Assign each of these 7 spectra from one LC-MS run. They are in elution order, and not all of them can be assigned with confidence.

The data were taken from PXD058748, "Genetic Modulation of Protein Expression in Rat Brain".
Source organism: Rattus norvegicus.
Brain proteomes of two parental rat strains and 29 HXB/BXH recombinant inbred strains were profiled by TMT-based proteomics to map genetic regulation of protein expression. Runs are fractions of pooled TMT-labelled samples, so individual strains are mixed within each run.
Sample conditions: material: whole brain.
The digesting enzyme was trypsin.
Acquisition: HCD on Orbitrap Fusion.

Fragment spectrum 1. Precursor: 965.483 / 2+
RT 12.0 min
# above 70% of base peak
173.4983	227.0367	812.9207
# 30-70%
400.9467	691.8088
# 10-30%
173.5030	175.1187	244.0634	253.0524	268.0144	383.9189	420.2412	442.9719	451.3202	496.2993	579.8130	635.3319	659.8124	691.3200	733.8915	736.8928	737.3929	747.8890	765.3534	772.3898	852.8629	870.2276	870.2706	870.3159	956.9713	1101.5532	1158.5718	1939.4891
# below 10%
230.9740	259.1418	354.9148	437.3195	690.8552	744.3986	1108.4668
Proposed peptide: [TMTpro]-DTNHGPQNHEAHLR
Confidence: 90%
Calculated monoisotopic mass: 1928.9526 Da
Bonds covered: 6 of 13
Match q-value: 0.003
Neutral mass: 1928.951 Da
Residues whose order the peaks leave open: T2-N3, P6-E10, A11-L13
Fragment ions:
- y1+, 175.1187
- b1+, 420.2412
- y4+, 496.2993
- b3+, 635.3319
- a4+, 744.3986
- b4+, 772.3898
- parent-NH3++, 956.9713
- y9+, 1101.5532
- y10+, 1158.5718

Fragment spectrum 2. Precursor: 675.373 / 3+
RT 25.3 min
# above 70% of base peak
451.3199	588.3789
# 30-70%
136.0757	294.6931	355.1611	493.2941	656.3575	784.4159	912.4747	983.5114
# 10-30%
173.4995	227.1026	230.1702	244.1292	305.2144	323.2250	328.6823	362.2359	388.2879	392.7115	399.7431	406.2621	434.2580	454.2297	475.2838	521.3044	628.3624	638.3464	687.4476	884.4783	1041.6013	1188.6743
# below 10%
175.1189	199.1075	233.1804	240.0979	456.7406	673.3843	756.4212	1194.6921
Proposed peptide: [TMTpro]-TSYQQAPEQVHK[TMTpro]
Confidence: 99%
Calculated monoisotopic mass: 2023.0984 Da
Bonds covered: 9 of 11
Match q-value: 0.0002
Protein match: Cholinephosphotransferase 1 (Chpt1, Q66H21)
Neutral mass: 2023.097 Da
Residues whose order the peaks leave open: P7-Q9
Fragment ions:
- immonium Y, 136.0757
- internal-PE-CO, 199.1075
- internal-PE, 227.1026
- y2++, 294.6931
- intact tag, 305.2144
- internal-PEQ, 355.1611
- y4-NH3++, 399.7431
- b1+, 406.2621
- y1+, 451.3199
- internal-PEQV, 454.2297
- b2-H2O+, 475.2838
- b2+, 493.2941
- y6++, 521.3044
- y2+, 588.3789
- a3+, 628.3624
- b3-H2O+, 638.3464
- b3+, 656.3575
- y3+, 687.4476
- a4+, 756.4212
- b4+, 784.4159
- a5+, 884.4783
- b5+, 912.4747
- b6+, 983.5114
- y6+, 1041.6013

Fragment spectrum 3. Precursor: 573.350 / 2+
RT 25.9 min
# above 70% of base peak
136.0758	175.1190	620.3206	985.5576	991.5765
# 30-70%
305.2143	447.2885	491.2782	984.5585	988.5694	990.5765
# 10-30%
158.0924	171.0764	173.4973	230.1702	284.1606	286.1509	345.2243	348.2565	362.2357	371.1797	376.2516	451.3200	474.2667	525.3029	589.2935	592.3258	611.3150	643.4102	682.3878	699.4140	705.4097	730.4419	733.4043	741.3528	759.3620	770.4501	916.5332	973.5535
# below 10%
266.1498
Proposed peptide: [TMTpro]-AAPVSIQR
Confidence: 80%
Runners-up: [TMTpro]-AAPVSLQR (20%)
Neutral mass: 1144.685 Da
Fragment ions (top candidate):
- y1-NH3+, 158.0924
- y1+, 175.1190
- internal-PVS-H2O, 266.1498
- internal-PVS, 284.1606
- y2-NH3+, 286.1509
- intact tag, 305.2143
- a1+, 348.2565
- b1+, 376.2516
- b2+, 447.2885
- internal-PVSIQ, 525.3029
- b4+, 643.4102
- y6-NH3+, 682.3878
- y6+, 699.4140
- b5+, 730.4419
- y7+, 770.4501

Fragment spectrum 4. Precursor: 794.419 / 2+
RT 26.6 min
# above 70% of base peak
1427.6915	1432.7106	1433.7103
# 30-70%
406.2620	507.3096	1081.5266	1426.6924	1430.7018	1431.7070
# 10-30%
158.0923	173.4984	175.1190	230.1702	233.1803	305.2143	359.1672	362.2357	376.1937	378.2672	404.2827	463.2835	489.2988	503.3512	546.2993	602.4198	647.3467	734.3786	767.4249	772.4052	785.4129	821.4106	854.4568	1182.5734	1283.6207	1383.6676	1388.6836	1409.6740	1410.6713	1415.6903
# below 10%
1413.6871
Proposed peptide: [TMTpro]-TTPYSSTGLGGSR
Confidence: 99%
Calculated monoisotopic mass: 1586.8225 Da
Bonds covered: 8 of 12
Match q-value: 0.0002
Protein match: Phosphatase and actin regulator 2 (Phactr2, P62025)
Neutral mass: 1586.823 Da
Residues whose order the peaks leave open: P3-Y4, G8-L9, G10-S12
Fragment ions:
- y1-NH3+, 158.0923
- y1+, 175.1190
- intact tag, 305.2143
- y4-NH3+, 359.1672
- y4+, 376.1937
- a1+, 378.2672
- b1+, 406.2620
- b2-H2O+, 489.2988
- b2+, 507.3096
- y6+, 546.2993
- y7+, 647.3467
- y8+, 734.3786
- b4+, 767.4249
- parent-H2O++, 785.4129
- y9+, 821.4106
- b5+, 854.4568
- y11+, 1081.5266
- y12+, 1182.5734

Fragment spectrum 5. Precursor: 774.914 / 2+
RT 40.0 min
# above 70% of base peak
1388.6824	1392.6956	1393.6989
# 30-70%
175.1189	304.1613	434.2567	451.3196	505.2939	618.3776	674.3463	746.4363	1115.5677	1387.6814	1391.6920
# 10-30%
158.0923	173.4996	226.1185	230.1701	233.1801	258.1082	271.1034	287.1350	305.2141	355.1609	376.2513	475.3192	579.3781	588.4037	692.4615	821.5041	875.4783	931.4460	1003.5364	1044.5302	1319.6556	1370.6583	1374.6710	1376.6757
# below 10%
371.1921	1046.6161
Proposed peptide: [TMTpro]-EALQEQLEER
Confidence: 99%
Calculated monoisotopic mass: 1547.8116 Da
Bonds covered: 8 of 9
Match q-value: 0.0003
Protein match: Golgin subfamily A member 4 (Golga4, Q5U4E6)
Neutral mass: 1547.813 Da
Residues whose order the peaks leave open: L7-E8
Fragment ions:
- y1-NH3+, 158.0923
- y1+, 175.1189
- y2-NH3+, 287.1350
- y2+, 304.1613
- intact tag, 305.2141
- internal-LQE, 371.1921
- b1+, 434.2567
- b2+, 505.2939
- b3+, 618.3776
- y5+, 674.3463
- b4+, 746.4363
- b5+, 875.4783
- y7+, 931.4460
- b6+, 1003.5364
- y8+, 1044.5302
- y9+, 1115.5677

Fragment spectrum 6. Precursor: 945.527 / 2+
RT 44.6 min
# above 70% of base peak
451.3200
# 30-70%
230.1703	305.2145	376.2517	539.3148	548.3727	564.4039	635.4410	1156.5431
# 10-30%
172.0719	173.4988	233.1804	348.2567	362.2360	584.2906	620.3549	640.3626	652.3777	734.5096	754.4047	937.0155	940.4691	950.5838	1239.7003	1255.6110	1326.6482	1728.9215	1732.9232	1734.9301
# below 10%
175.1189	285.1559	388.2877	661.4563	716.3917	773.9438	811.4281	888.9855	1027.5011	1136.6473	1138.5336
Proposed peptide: [TMTpro]-AYTNGESEVAIK[TMTpro]
Confidence: 99%
Calculated monoisotopic mass: 1889.0391 Da
Bonds covered: 11 of 11
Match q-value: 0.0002
Protein match: Sodium/potassium/calcium exchanger 3 (Slc24a3, Q9EPQ0)
Neutral mass: 1889.039 Da
Residues whose order the peaks leave open: none
Fragment ions:
- internal-NG, 172.0719
- intact tag, 305.2145
- a1+, 348.2567
- b1+, 376.2517
- y1+, 451.3200
- b2+, 539.3148
- y2+, 564.4039
- y3+, 635.4410
- b3+, 640.3626
- y4+, 734.5096
- b4+, 754.4047
- b5+, 811.4281
- parent-NH3++, 937.0155
- b6+, 940.4691
- y6+, 950.5838
- b7+, 1027.5011
- y8+, 1136.6473
- b8-H2O+, 1138.5336
- b8+, 1156.5431
- b9+, 1255.6110
- b10+, 1326.6482

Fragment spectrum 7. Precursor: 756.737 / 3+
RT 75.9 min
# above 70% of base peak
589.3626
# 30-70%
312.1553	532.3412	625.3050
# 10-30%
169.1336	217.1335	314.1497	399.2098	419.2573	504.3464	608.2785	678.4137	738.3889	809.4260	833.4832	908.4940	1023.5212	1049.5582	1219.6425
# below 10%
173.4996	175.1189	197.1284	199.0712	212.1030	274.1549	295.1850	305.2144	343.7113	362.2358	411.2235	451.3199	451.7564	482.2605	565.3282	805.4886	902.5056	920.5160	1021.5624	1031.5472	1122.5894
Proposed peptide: [TMTpro]-GGIGPFSEPVDVAIPEHSR
Confidence: 99%
Calculated monoisotopic mass: 2267.1871 Da
Bonds covered: 15 of 18
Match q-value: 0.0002
Protein match: Tyrosine-protein kinase Mer (Mertk, P57097)
Neutral mass: 2267.189 Da
Residues whose order the peaks leave open: P5-F6, P15-E16, H17-S18
Fragment ions:
- internal-PV-CO, 169.1336
- y1+, 175.1189
- internal-PV, 197.1284
- intact tag, 305.2144
- internal-PVD, 312.1553
- b1+, 362.2358
- y3+, 399.2098
- internal-PVDV, 411.2235
- b2+, 419.2573
- internal-PVDVA, 482.2605
- a3+, 504.3464
- b3+, 532.3412
- b4+, 589.3626
- y5-NH3+, 608.2785
- y5+, 625.3050
- y6+, 738.3889
- a6+, 805.4886
- y7+, 809.4260
- b6+, 833.4832
- b7-H2O+, 902.5056
- y8+, 908.4940
- b7+, 920.5160
- a8+, 1021.5624
- y9+, 1023.5212
- b8-H2O+, 1031.5472
- b8+, 1049.5582
- y10+, 1122.5894
- y11+, 1219.6425